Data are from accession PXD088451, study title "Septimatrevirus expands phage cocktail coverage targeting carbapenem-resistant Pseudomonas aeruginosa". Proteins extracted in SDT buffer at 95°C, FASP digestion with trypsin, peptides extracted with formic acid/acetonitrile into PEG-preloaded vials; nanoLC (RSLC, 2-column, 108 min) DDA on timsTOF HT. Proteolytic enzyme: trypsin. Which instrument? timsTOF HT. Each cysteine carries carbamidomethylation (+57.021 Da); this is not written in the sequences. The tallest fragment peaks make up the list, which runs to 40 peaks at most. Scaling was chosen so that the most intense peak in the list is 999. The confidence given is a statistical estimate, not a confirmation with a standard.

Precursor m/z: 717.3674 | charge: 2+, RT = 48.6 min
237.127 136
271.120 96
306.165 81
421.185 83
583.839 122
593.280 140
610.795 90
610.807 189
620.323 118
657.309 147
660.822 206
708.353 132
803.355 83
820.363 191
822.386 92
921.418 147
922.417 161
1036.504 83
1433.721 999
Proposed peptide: LTGQLTYVHDMR
Estimated confidence: near certain, 99%
Modifications: none | Molecular formula: C62H100N18O19S | Matched intensity: 68%
Assignments: y2 (306.165), y3 (421.185), y5 (657.309), y6 (820.363), y7 (921.418), y11^2 (660.822), y6-NH3 (803.355), precursor-H2O^2 (708.353), precursor (1433.721), y7 iso1 (922.417)